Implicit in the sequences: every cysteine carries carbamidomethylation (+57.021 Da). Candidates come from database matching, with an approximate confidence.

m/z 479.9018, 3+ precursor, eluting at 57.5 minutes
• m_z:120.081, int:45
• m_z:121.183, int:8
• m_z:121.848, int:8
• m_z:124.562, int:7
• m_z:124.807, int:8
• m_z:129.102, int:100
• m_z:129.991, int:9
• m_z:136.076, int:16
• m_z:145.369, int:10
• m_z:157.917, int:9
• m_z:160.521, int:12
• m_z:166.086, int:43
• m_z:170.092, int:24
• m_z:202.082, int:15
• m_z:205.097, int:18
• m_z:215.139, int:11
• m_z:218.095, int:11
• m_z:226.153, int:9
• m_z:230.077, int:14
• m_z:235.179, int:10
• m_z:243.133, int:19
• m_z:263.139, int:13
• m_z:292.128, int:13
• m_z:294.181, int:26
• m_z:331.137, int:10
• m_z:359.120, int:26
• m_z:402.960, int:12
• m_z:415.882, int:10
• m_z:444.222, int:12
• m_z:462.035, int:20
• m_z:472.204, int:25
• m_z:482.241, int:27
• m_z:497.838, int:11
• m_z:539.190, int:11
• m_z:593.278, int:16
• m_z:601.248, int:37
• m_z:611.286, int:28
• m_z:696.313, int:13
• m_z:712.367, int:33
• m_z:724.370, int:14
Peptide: NDELEIIEGMKF [secure, 99%]
Mods: none
Error: -1.5 ppm
Intensity explained: 47%
Cleavages seen: 9 of 11
Protein match: 60 kDa heat shock protein, mitochondrial (HSPD1, P10809)
Species: Homo sapiens
Stretches of unproven order: N1-D2, G9-M10
Assignments: {"y1": 166.09, "y2": 294.18, "y4": 482.24, "y5": 611.29, "y6": 724.37, "b2": 230.08, "b3": 359.12, "b4": 472.20, "b5": 601.25, "y5-H2O": 593.28, "b6-H2O": 696.31, "a2": 202.08, "int. EL-CO": 215.14, "int. EL": 243.13, "F immonium": 120.08}

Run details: Sample from Homo sapiens. Sample details: strain: HEK 293T; extract: chymotrypsin digest. Enzymatic digestion was performed using chymotrypsin. Tandem mass spectra were obtained on Q Exactive by means of HCD fragmentation.